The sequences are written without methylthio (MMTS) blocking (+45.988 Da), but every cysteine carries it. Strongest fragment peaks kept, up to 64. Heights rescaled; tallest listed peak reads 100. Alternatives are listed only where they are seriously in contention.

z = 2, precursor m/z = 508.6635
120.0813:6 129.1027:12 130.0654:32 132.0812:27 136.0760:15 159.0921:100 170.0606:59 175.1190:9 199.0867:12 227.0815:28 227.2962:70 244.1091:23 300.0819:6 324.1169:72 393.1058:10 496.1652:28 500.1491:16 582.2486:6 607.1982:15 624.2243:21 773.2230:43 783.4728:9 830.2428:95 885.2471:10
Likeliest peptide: WGCQGDCR - secure, 99%
Molecular formula: C38H57N13O12S4 | Calculated monoisotopic mass: 1015.3132 Da | Matched intensity: 60%
Labelled peaks:
y1 175.1190
y2 324.1169
y4 496.1652
y5 624.2243
y6 773.2230
y7 830.2428
b2 244.1091
b3 393.1058
y5-NH3 607.1982
parent-NH3 2+ 500.1491
W immonium 159.0921

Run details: Sample: Arabidopsis thaliana. Experimental condition: strain: Col-0; material: seedlings, 7-day-old; extract: streptavidin pull-down of biotinylated proteins, on-bead trypsin digest. Proteolysis was carried out with trypsin. Acquisition details: instrument Orbitrap Exploris 480, fragmentation HCD.